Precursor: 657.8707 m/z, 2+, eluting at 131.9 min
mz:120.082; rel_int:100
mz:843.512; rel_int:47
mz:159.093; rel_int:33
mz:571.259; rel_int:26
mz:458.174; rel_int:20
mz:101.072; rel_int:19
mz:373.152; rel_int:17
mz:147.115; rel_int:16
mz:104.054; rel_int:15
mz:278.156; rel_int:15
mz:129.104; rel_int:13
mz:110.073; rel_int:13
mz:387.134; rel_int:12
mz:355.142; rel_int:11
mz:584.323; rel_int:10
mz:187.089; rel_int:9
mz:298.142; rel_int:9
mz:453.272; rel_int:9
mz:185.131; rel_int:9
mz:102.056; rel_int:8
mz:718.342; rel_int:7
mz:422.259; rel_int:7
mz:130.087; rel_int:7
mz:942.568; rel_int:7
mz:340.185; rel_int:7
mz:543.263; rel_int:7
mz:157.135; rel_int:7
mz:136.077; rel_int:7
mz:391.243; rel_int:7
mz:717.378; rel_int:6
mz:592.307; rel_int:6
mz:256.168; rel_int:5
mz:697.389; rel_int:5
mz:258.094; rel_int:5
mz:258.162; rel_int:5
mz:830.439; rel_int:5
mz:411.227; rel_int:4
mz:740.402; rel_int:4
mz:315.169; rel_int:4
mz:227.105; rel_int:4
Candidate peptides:
1. EGWVPLEIMIK (75%)
Neutral mass: 1313.727 Da
Annotation:
ion	m/z
y(1)	147.115
y(3)	391.243
y(7)	843.512
y(7)^2+	422.259
b(3)	373.152
y(1)-H2O	129.104
y(1)-NH3	130.087
b(3)-H2O	355.142
a(1)	102.056
immonium M	104.054
immonium W	159.093

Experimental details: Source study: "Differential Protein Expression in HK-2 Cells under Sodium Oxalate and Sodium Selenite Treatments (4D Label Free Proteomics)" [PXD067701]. Sample source (organism): Homo sapiens. Proteolysis: trypsin. For these measurements the instrument was Q Exactive and fragmentation was done by HCD.